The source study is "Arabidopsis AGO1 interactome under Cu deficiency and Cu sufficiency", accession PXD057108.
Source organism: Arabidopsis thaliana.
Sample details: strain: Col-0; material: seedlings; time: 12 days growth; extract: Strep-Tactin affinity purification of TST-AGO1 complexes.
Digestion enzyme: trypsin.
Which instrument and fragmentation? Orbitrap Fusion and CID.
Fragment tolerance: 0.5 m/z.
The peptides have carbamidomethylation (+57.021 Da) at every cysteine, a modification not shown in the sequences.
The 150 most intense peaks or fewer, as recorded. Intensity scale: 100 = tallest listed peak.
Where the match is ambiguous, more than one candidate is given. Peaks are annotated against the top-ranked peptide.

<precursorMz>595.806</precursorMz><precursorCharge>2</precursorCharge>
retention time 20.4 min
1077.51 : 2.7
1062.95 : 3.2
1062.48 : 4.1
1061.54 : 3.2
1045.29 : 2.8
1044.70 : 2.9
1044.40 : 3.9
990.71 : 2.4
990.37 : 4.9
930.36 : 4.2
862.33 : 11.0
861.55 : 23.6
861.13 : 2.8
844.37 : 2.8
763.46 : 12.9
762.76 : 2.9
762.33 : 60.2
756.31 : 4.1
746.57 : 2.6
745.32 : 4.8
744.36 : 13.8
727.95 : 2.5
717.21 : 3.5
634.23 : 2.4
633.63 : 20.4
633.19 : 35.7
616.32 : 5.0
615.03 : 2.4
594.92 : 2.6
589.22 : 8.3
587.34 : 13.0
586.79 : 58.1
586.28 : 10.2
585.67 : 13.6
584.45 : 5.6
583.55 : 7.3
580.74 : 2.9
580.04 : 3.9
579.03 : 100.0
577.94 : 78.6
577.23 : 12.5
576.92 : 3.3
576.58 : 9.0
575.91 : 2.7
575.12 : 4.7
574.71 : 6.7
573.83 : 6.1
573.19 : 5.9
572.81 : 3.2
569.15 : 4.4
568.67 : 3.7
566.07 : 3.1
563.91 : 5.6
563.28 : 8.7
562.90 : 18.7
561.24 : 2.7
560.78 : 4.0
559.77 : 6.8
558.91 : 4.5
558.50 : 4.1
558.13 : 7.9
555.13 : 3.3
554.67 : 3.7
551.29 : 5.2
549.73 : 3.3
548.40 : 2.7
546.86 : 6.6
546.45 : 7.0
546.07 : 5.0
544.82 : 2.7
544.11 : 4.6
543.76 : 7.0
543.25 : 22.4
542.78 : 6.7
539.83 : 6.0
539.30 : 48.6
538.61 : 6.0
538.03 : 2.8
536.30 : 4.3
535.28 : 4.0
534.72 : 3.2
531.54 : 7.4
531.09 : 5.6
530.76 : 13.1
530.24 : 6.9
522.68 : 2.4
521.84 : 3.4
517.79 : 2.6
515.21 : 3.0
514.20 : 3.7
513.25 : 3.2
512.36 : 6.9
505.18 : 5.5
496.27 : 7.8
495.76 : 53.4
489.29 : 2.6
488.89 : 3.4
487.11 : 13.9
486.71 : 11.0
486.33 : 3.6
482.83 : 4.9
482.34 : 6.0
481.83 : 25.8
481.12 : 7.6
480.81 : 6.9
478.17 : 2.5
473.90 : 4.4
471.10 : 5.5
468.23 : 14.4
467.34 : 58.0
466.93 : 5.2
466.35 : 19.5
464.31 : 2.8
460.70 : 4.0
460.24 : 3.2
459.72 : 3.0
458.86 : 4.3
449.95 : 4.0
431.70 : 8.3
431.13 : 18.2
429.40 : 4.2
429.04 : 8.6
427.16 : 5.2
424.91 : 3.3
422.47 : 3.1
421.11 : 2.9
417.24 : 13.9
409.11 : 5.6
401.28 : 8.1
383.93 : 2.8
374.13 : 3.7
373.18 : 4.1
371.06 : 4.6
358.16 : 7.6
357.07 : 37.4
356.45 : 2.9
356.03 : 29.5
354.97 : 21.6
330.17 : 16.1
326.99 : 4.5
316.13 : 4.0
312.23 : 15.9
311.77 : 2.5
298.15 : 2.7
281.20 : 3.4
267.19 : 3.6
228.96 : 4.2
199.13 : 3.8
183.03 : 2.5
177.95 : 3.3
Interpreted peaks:
| m/z | ion |
|---|---|
| 312.23 | b3-H2O |
| 330.17 | b3 |
| 401.28 | a4 |
| 417.24 | y3 |
| 429.04 | b4 |
| 431.13 | y7^2 |
| 495.76 | y8^2 |
| 539.30 | y9^2 |
| 586.79 | parent-H2O^2 |
| 633.19 | y5 |
| 744.36 | y6-H2O |
| 756.31 | b7-H2O |
| 762.33 | y6 |
| 861.55 | y7 |
| 1044.40 | b9 |
| 1077.51 | y9 |
Matches:
#1 LSEVESENRK [firm, 99%]
Modified residues: none | Chemical formula: C48H83N15O20 | Theoretical neutral mass: 1189.5939 Da | Backbone bonds with an ion: 7 of 9 | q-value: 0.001 | Precursor neutral mass: 1189.597 Da